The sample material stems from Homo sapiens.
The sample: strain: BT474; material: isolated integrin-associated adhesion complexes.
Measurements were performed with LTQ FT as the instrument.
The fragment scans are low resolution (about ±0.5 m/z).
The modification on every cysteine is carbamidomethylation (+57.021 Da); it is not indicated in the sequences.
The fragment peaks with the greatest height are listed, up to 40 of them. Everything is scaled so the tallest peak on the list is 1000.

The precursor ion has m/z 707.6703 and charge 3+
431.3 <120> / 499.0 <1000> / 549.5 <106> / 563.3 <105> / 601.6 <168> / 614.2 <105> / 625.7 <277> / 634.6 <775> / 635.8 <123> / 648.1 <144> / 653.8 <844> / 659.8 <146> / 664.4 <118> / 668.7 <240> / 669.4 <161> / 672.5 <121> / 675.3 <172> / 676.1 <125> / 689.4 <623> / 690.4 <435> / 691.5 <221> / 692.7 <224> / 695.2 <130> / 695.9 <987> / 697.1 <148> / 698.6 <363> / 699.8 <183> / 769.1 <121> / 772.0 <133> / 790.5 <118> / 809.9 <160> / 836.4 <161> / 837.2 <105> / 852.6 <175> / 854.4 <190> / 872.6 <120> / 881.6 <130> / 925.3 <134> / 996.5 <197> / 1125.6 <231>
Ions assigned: no assignments
Match: no reliable match
Precursor neutral mass: 2119.989 Da